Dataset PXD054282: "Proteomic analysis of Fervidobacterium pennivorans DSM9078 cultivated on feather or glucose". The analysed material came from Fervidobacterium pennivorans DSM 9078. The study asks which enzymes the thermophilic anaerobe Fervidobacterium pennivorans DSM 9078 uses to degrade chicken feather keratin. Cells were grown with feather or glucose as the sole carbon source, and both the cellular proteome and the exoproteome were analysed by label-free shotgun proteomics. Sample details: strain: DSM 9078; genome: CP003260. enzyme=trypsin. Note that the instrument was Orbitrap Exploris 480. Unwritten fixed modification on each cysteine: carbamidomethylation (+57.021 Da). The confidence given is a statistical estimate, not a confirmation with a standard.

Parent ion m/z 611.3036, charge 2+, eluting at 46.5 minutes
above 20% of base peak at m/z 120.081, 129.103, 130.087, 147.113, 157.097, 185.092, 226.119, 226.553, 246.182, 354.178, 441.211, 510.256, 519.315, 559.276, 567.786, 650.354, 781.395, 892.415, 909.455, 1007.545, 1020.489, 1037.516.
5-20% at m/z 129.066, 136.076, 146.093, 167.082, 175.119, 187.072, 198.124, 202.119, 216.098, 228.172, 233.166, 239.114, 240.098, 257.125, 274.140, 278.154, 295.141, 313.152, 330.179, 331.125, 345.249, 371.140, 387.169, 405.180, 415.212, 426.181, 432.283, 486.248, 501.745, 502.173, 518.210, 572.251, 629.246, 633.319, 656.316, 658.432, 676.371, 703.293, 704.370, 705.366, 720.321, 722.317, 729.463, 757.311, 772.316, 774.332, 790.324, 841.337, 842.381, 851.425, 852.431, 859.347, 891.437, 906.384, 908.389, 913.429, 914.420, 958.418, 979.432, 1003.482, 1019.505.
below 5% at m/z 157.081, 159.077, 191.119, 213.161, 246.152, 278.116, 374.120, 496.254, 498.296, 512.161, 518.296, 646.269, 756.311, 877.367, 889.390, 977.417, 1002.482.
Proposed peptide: SPQQMMSSVVK, firm
Mods: none | Precursor error: +2.7 ppm | Bonds covered: 10 of 10 | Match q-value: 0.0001 | Residues the ladder does not order: none
Fragment matches:
157.097,a2
909.455,y8
147.113,y1
781.395,y7
129.103,y1-H2O
185.092,b2
650.354,y6
246.182,y2
226.119,int. PQ
567.786,y10++
519.315,y5
1037.516,y9
130.087,y1-NH3
1020.489,y9-NH3
510.256,y9-H2O++
559.276,y10-NH3++
441.211,b4
354.178,int. PQQ
313.152,b3
432.283,y4
295.141,b3-H2O
257.125,int. QQ
572.251,b5
891.437,y8-H2O
198.124,int. PQ-CO
703.293,b6
345.249,y3
859.347,b8-H2O
274.140,int. SSV
167.082,b2-H2O
228.172,y2-H2O
405.180,int. MSSV
772.316,b7-H2O
790.324,b7
1019.505,y9-H2O
958.418,b9-H2O
Apparently also in the isolation window: KFLEDAFAGESM[Oxidation]AHMK, 3+, precursor 609.95. Ions: y2 278.154, y3 415.212, y4 486.248, b4 518.296, y6 720.321, y8 906.384, y9 977.417